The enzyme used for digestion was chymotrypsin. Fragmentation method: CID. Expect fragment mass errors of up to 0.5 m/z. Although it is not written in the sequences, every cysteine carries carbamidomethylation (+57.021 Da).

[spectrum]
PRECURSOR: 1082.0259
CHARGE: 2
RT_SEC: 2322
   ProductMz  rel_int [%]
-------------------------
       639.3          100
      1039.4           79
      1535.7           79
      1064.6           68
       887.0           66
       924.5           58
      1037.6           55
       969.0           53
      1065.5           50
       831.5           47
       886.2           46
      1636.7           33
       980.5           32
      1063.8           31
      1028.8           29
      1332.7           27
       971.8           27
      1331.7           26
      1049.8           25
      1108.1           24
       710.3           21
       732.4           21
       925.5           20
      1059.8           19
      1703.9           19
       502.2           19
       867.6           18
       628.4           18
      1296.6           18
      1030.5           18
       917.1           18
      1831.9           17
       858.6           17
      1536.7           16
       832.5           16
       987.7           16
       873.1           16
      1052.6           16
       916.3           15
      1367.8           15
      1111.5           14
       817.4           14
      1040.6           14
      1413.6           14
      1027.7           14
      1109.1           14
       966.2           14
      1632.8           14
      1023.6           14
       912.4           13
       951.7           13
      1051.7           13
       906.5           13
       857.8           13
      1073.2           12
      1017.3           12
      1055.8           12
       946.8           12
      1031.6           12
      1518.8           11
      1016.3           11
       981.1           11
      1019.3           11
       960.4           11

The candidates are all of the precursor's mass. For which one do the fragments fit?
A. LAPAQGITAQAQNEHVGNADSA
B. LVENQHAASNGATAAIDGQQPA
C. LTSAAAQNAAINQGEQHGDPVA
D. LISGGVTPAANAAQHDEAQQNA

LISGGVTPAANAAQHDEAQQNA, candidate D.

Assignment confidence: 99%
Matched peaks:
- y15, 1535.7
- b21^2, 1037.6
- y20^2, 969.0
- y16, 1636.7
- b20^2, 980.5
- b18, 1703.9
- b10, 867.6
- b7, 628.4
- y12, 1296.6
- b19, 1831.9
- y15 13C, 1536.7
- b12, 1052.6
- y13, 1367.8
- y10, 1111.5
- b17, 1632.8
- y8, 912.4
- p-H2O^2, 1073.2
- y15-NH3, 1518.8